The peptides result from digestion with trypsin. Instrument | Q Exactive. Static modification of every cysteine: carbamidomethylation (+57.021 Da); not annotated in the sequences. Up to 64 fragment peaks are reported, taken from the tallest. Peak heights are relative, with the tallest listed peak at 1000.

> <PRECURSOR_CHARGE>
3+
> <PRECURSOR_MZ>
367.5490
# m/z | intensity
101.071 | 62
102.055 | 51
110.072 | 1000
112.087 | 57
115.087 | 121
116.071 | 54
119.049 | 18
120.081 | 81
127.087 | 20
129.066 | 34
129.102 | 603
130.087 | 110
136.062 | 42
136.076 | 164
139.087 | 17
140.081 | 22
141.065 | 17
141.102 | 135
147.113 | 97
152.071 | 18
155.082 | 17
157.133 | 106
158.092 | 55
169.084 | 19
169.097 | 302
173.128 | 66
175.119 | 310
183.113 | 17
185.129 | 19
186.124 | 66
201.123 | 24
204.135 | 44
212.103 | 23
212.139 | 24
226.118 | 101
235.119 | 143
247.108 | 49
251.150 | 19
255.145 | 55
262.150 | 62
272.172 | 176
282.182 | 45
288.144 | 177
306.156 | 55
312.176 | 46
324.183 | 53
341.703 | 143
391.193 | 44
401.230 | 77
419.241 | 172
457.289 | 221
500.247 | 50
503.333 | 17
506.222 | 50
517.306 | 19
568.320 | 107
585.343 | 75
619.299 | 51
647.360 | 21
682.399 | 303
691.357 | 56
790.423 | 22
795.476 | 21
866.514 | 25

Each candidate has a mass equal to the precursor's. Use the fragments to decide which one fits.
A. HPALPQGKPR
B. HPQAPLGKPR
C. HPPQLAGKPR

Option A, HPALPQGKPR. Totals of matched b and y ions: 11 for A, 5 for B and 5 for C.

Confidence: confident, 99%
What each peak is:
Q immonium	101.071
H immonium	110.072
R-NH3 immonium	112.087
int PA-CO	141.102
int AL-CO	157.133
y1-NH3	158.092
int PA	169.097
y1	175.119
int AL	185.129
int GK	186.124
int PQ	226.118
b2	235.119
y2-NH3	255.145
y2	272.172
int PAL	282.182
b3-H2O	288.144
b3	306.156
y6(2+)	341.703
b4-H2O	401.230
b4	419.241
y4	457.289
y5-NH3	568.320
y5	585.343
y6	682.399
y7	795.476
y8	866.514